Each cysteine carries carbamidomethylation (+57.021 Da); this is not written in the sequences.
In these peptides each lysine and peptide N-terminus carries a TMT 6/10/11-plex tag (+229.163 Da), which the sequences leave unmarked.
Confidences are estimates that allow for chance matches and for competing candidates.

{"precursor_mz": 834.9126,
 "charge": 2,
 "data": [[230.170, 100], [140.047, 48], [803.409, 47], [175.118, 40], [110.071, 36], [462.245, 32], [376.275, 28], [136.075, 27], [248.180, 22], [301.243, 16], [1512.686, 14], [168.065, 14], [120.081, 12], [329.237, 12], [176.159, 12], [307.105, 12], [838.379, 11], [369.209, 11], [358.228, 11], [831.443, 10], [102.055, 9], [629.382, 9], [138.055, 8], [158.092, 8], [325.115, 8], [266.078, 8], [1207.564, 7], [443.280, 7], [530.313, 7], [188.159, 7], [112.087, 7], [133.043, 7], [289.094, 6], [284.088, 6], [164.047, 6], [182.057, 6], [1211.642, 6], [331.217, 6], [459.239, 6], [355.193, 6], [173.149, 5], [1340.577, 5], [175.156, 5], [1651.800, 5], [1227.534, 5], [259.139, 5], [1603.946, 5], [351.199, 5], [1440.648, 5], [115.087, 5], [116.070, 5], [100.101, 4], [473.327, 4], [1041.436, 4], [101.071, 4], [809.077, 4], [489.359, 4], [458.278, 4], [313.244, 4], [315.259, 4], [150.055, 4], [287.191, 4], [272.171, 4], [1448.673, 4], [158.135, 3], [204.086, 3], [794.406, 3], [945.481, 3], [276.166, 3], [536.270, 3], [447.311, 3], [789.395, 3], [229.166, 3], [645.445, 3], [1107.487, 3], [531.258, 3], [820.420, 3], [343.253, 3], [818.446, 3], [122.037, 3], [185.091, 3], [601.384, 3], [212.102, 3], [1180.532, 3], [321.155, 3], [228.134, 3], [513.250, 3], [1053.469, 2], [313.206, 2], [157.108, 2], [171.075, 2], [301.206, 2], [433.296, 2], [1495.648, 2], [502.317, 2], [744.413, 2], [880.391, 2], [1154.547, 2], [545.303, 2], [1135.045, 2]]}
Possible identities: {"VNSVSDNFDWTR": "99%"}
PTMs: only the fixed ones
Calculated monoisotopic mass: 1667.8106 Da
Explained intensity: 35%
Cleavages seen: 9 of 11
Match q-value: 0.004
Source protein: MAM and LDL-receptor class A domain-containing protein (NEMVEDRAFT_v1g239043, A7RL31)
Species: Nematostella vectensis
Cleavage: one end was not made by the enzyme
Order not fixed by the main ion series: S5-D6, F8-D9
Ion assignments:
ion	m/z
intact tag	230.170
y1+	175.118
y3+	462.245
a1+	301.243
immonium F	120.081
b1+	329.237
y6+	838.379
b6+	831.443
b4+	629.382
y1-NH3+	158.092
b9+	1207.564
b2+	443.280
b3+	530.313
immonium R-NH3	112.087
y11+	1340.577
y2-NH3+	259.139
b7+	945.481
y2+	276.166
a4+	601.384
y1-H2O+	157.108
a3+	502.317

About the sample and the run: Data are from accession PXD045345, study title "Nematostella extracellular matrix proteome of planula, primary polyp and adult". The sample material stems from Nematostella vectensis. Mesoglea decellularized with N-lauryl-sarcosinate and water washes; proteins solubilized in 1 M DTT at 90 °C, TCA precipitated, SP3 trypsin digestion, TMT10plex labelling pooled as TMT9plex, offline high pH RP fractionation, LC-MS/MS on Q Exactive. Sample details: material: decellularized mesoglea (extracellular matrix). The protease used was trypsin. Instrument: Q Exactive.